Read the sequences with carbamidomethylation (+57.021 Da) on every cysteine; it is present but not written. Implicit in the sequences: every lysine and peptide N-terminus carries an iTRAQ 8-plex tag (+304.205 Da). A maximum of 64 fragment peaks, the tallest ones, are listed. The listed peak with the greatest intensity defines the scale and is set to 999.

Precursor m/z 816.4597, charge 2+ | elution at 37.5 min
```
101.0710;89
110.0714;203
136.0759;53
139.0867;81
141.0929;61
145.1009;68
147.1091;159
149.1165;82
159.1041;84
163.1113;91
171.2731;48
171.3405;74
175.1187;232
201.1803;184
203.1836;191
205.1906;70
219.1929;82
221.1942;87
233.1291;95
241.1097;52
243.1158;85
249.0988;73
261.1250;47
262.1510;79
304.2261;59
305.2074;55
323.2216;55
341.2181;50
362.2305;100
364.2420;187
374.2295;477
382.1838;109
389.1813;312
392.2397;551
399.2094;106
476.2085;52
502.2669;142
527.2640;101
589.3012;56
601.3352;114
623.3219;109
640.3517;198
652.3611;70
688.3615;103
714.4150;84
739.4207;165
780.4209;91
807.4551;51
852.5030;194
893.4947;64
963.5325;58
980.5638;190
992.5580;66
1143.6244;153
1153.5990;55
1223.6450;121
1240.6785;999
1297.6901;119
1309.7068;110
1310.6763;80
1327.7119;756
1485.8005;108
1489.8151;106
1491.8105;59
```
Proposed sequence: SPYQLVLQHSR
Est. probability: 99%
Next best: none
Precursor mass error: -3.0 ppm
Intensity explained: 54%
Backbone bonds with an ion: 10 of 10
Measured neutral mass: 1630.905 Da
Ion assignments: 175.1187 = y1; 262.1510 = y2; 399.2094 = y3; 527.2640 = y4; 640.3517 = y5; 739.4207 = y6; 852.5030 = y7; 980.5638 = y8; 1143.6244 = y9; 1240.6785 = y10; 392.2397 = b1; 652.3611 = b3; 780.4209 = b4; 893.4947 = b5; 382.1838 = y3-NH3; 623.3219 = y5-NH3; 963.5325 = y8-NH3; 1223.6450 = y10-NH3; 807.4551 = prec-H2O^2; 233.1291 = internal PY-CO; 261.1250 = internal PY; 341.2181 = internal QLV; 389.1813 = internal PYQ; 502.2669 = internal PYQL; 601.3352 = internal PYQLV; 714.4150 = internal PYQLVL; 101.0710 = imm Q; 110.0714 = imm H; 136.0759 = imm Y

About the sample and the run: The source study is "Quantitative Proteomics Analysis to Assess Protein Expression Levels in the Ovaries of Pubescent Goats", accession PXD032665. The material is from Capra hircus. Sample details: strain: Anhui white goat; material: ovary; itraq mix: prepubertal and pubertal ovaries. Digested with trypsin. Spectra from Q Exactive HF.